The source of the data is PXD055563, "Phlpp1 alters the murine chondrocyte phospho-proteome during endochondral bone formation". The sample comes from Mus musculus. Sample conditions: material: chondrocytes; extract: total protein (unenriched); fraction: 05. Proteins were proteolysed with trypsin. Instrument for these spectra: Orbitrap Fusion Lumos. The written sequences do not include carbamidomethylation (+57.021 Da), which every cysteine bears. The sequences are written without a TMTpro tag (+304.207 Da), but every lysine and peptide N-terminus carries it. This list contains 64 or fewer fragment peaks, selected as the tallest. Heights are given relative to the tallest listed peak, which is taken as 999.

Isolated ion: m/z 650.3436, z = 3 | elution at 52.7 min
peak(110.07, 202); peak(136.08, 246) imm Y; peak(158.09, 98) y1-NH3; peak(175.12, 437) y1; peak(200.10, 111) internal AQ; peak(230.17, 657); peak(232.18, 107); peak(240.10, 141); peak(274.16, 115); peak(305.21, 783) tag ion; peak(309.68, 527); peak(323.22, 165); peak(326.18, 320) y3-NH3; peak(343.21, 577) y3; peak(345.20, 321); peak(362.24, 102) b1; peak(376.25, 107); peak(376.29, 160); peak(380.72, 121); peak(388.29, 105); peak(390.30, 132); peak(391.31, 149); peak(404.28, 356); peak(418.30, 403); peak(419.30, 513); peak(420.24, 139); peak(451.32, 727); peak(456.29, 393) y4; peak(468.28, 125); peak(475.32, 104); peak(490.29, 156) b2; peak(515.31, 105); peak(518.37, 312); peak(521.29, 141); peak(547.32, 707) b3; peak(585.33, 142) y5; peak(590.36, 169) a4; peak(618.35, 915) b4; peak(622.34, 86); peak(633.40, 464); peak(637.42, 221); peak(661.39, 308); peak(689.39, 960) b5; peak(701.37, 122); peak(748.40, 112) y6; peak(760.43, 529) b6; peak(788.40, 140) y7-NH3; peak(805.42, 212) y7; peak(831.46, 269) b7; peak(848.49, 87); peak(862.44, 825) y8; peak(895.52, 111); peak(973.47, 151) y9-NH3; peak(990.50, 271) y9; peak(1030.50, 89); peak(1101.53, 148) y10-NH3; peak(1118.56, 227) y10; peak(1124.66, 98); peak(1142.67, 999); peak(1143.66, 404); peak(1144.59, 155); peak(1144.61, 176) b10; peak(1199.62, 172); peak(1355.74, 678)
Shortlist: {"GQGAAAAQQGGYEIPAR": "99%"}
PTMs: only the fixed ones
Backbone bonds with an ion: 15 of 16
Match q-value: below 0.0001
Protein's organism: Mus musculus
Order taken from the database: P15-A16